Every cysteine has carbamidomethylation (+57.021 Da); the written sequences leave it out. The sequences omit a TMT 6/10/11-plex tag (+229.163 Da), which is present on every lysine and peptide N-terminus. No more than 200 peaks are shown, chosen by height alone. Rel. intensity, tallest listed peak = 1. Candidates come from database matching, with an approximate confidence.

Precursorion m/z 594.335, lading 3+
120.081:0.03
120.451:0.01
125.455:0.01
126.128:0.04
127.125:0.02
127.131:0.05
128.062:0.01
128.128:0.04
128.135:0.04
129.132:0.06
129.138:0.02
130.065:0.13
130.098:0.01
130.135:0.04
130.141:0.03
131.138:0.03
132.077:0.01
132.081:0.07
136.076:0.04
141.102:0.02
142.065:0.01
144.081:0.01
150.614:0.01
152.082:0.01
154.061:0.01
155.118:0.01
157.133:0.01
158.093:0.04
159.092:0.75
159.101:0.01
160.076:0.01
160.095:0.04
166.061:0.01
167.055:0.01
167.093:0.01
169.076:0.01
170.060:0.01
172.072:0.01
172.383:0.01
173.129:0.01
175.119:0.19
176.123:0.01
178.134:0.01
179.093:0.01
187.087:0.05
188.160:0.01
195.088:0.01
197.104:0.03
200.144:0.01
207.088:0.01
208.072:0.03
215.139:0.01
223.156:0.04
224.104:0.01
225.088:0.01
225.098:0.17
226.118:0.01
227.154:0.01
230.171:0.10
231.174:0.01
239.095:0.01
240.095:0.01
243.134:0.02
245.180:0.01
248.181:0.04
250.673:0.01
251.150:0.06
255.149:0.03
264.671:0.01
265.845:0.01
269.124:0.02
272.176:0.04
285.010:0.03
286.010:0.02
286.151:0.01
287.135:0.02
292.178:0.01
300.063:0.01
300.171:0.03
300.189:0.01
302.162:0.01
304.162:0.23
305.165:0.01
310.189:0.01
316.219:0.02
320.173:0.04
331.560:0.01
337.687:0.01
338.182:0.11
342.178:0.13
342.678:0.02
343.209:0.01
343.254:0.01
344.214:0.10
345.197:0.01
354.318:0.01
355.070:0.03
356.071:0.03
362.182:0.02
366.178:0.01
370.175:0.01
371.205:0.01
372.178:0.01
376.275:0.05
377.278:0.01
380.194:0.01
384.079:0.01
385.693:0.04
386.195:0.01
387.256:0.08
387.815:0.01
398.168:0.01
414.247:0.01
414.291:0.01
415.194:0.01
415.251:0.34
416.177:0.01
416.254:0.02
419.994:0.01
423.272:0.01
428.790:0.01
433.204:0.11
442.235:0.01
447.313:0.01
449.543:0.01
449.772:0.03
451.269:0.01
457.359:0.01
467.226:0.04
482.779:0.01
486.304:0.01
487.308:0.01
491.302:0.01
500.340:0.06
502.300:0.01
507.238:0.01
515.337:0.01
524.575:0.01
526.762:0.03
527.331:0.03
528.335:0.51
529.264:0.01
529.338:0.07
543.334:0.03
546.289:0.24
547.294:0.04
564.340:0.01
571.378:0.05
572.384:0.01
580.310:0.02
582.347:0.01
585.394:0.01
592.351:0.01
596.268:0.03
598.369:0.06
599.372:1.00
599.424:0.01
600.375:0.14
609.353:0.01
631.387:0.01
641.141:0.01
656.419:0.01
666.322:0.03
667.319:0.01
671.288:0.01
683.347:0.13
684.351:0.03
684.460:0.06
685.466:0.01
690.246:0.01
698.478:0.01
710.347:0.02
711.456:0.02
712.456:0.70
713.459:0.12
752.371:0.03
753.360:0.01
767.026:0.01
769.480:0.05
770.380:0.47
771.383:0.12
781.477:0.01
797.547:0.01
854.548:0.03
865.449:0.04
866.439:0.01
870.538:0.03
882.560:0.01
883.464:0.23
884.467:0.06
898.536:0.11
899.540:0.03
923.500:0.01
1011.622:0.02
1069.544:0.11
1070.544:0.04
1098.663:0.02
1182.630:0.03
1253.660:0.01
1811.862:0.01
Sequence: NALALWLSHLEER - confident
Modifications: only the fixed ones; Bond coverage: 12 of 12; Source protein: Protein Smaug homolog 2 (SAMD4B, Q5PRF9); Location: 141-153; Taxon: Homo sapiens; Measured neutral mass: 1779.983 Da
Fragment matches: b4 599.372, immonium W 159.092, b5 712.456, b3 528.335, y6 770.380, b2 415.251, y4 546.289, y7 883.464, y2 304.162, y1 175.119, int(SH) 225.098, b4 isotope 600.375, y5 683.347, y5^2 342.178, b5 isotope 713.459, y6 isotope 771.383, int(LSH) 338.182, y8 1069.544, y3 433.204, b6 898.536, intact tag 230.171, b1 344.214, a2 387.256, b3 isotope 529.338, y7 isotope 884.467, a5 684.460, int(HL) 251.150, a3 500.340, tag reporter 129.132, a4 571.378, tag reporter 127.131, int(LW-28) 272.176, y8 isotope 1070.544, y6^2 385.693, int(HL-28) 223.156, tag reporter 128.135, int(LSH-18) 320.173, tag reporter 128.128, tag reporter 126.128, immonium W isotope 160.095, int(SHLE) 467.226, tag reporter 130.135, y4 isotope 547.294, y7-18 865.449, y1-17 158.093, y8-17^2 526.762, y6-18 752.371, tag reporter 130.141, b6 isotope 899.540, int(LW) 300.171, int(SH-28) 197.104, a6 870.538, y5 isotope 684.351, tag reporter 131.138, y9 1182.630, y5-17 666.322, tag reporter 129.138, b2 isotope 416.254, int(LE) 243.134, int(HLE-18) 362.182, y2-17 287.135, tag reporter 127.125, a1 316.219, b7 1011.622, y5^2 isotope 342.678, y10 1253.660, y6-17 753.360, y3-18 415.194, int(LSHL) 451.269, a4 isotope 572.384, b4-17 582.347, int(HLE) 380.194, int(SH-18) 207.088, y2-18 286.151, y7^2 442.235, int(LEE) 372.178, a5 isotope 685.466, y3-17 416.177, y2 isotope 305.165, b9-18^2 609.353, y7-17 866.439, y6^2 isotope 386.195, y4-17 529.264, intact tag isotope 231.174, y1 isotope 176.123, int(LE-28) 215.139

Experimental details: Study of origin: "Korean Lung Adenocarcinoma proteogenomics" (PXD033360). The sample comes from Homo sapiens. Experimental condition: material: lung tissue; clinical group: never-smoker lung adenocarcinoma without EGFR or ALK alteration; extract: tryptic peptides, high-pH reversed-phase fraction, global proteome; fraction: 23. Protease used: trypsin. The instrument in this experiment was Q Exactive; ions were fragmented by HCD.